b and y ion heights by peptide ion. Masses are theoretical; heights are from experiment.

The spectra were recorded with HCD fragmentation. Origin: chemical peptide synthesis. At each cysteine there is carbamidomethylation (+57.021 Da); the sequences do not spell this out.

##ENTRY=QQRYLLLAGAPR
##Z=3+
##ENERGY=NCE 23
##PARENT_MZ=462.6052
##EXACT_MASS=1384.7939
915.541;125 "b7"
802.457;430 "b6"
697.436;86 "y7"
689.373;209 "b5"
584.352;417 "y6"
493.793;105 "b8^2"
471.267;1000 "y5"
458.274;180 "b7^2"
401.732;222 "b6^2"
400.230;752 "y4"
345.190;168 "b5^2"
292.679;109 "y6^2"
272.172;34 "y2"
236.137;85 "y5^2"
175.119;70 "y1"

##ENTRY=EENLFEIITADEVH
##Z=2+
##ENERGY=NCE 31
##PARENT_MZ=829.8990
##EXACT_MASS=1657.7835
1400.706;36 "y12"
1286.663;60 "y11"
1173.579;505 "y10"
1026.510;477 "y9"
988.499;11 "b8"
897.468;414 "y8"
875.415;55 "b7"
784.384;680 "y7"
762.330;112 "b6"
671.299;738 "y6"
633.288;123 "b5"
570.252;461 "y5"
499.215;301 "y4"
486.219;357 "b4"
384.188;188 "y3"
373.135;1000 "b3"
259.092;384 "b2"
255.145;341 "y2"
156.077;732 "y1"

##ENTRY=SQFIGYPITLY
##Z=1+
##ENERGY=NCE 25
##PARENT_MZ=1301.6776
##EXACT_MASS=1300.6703
1120.604;60 "b10"
1086.587;22 "y9"
1007.520;63 "b9"
939.519;33 "y8"
906.472;70 "b8"
826.435;49 "y7"
793.388;39 "b7"
769.413;99 "y6"
696.335;233 "b6"
606.350;1000 "y5"
533.272;60 "b5"
509.297;4 "y4"
476.250;42 "b4"
396.213;56 "y3"
363.166;74 "b3"
295.165;3 "y2"
216.098;26 "b2"
182.081;3 "y1"

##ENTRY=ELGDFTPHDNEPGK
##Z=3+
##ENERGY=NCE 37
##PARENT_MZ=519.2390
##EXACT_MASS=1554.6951
994.459;52 "y9"
893.411;796 "y8"
796.358;290 "y7"
659.299;346 "y6"
657.291;101 "y12^2"
628.781;20 "y11^2"
571.267;43 "y10^2"
544.273;157 "y5"
497.733;121 "y9^2"
447.209;1000 "y8^2"
430.230;26 "y4"
398.683;738 "y7^2"
301.187;922 "y3"
243.134;56 "b2"
204.134;218 "y2"
147.113;192 "y1"

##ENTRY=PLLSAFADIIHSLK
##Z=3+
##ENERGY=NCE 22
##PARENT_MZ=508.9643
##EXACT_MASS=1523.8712
896.520;70 "y8"
825.483;100 "y7"
815.430;141 "b8"
714.417;303 "y13^2"
700.403;33 "b7"
657.874;1000 "y12^2"
629.366;70 "b6"
601.332;289 "y11^2"
597.372;158 "y5"
589.832;40 "b11^2"
557.816;44 "y10^2"
522.298;83 "y9^2"
484.288;97 "y4"
482.297;35 "b5"
448.764;61 "y8^2"
413.245;78 "y7^2"
355.732;81 "y6^2"
347.229;42 "y3"
324.228;109 "b3"
299.190;33 "y5^2"
211.144;294 "b2"
147.113;27 "y1"

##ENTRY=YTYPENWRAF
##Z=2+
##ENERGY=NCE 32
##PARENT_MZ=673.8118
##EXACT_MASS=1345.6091
1183.553;60 "y9"
1110.500;2 "b8"
1082.505;220 "y8"
954.399;10 "b7"
919.442;1000 "y7"
822.389;199 "y6"
693.347;203 "y5"
579.304;64 "y4"
541.756;84 "y8^2"
525.234;2 "b4"
460.225;378 "y7^2"
428.182;3 "b3"
393.224;38 "y3"
265.118;151 "b2"
237.123;281 "y2"
166.086;20 "y1"